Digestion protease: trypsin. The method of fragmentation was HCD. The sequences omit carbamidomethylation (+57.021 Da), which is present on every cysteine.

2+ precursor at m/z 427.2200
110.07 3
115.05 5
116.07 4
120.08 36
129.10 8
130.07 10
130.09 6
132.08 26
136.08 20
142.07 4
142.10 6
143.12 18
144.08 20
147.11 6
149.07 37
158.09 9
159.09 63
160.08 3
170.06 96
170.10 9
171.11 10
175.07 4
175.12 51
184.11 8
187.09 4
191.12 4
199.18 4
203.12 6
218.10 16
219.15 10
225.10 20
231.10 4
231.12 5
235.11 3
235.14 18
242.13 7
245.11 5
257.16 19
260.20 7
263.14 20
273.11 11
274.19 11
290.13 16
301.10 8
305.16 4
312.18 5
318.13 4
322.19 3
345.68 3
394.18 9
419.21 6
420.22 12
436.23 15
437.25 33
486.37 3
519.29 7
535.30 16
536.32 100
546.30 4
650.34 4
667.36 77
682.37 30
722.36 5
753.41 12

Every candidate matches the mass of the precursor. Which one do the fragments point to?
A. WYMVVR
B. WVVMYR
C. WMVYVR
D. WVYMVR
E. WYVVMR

Pick C, WMVYVR. Matching the b and y ions to the spectrum gives 3 for A, 2 for B, 6 for C, 3 for D and 2 for E.

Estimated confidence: 0.90
Annotated peaks: y4 at 536.32, y5 at 667.36, Imm-W at 159.09, y1 at 175.12, y3 at 437.25, Imm-Y at 136.08, internal-VY at 263.14, y2-NH3 at 257.16, internal-VY-CO at 235.14, a2 at 290.13, y3-NH3 at 420.22, y2 at 274.19, y1-NH3 at 158.09, internal-MVY at 394.18, y4-NH3 at 519.29, internal-MV-CO at 203.12, internal-MV at 231.12, b2 at 318.13, y5-NH3 at 650.34